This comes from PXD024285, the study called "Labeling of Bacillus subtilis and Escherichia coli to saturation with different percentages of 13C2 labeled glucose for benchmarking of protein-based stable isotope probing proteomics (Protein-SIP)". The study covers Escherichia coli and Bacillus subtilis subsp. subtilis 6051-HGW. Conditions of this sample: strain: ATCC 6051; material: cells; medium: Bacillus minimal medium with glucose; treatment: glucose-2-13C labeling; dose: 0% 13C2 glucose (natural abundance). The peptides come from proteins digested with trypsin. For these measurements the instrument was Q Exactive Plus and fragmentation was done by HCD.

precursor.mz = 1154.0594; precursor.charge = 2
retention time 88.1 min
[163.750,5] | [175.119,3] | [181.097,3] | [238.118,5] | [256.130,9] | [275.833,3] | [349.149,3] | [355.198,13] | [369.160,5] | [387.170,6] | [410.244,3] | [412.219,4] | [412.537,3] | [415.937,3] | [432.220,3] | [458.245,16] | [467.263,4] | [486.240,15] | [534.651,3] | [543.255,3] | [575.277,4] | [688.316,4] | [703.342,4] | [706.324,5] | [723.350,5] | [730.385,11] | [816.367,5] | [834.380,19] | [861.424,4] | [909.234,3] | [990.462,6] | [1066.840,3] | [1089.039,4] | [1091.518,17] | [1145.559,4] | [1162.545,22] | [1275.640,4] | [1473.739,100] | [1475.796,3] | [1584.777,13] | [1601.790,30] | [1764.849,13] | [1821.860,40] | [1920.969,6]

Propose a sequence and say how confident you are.
MPSAVGYQPTLATEMGQLQER
Match confidence: firm

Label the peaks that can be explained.
175.119 (y(1)), 432.220 (y(3)), 730.385 (y(6)), 861.424 (y(7)), 990.462 (y(8)), 1091.518 (y(9)), 1162.545 (y(10)), 1275.640 (y(11)), 1473.739 (y(13)), 1601.790 (y(14)), 1764.849 (y(15)), 1821.860 (y(16)), 1920.969 (y(17)), 387.170 (b(4)), 486.240 (b(5)), 543.255 (b(6)), 706.324 (b(7)), 834.380 (b(8)), 1145.559 (b(11)), 1584.777 (y(14)-NH3), 369.160 (b(4)-H2O), 688.316 (b(7)-H2O), 816.367 (b(8)-H2O), 458.245 (a(5)), 238.118 (int(PSA-H2O)), 256.130 (int(PSA)), 349.149 (int(GYQ)), 355.198 (int(PSAV)), 412.219 (int(PSAVG))

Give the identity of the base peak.
For m/z 1473.739, the assignment is y(13): the last 13 residues (PTLATEMGQLQER), charge 1+.

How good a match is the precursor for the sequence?
The calculated m/z is 1154.0590, so the error is +0.3 ppm.

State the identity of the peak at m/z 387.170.
The peak at m/z 387.170 is the ion b(4), which here means the first 4 residues (MPSA), charge 1+.

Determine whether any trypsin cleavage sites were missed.
Missed sites: 0.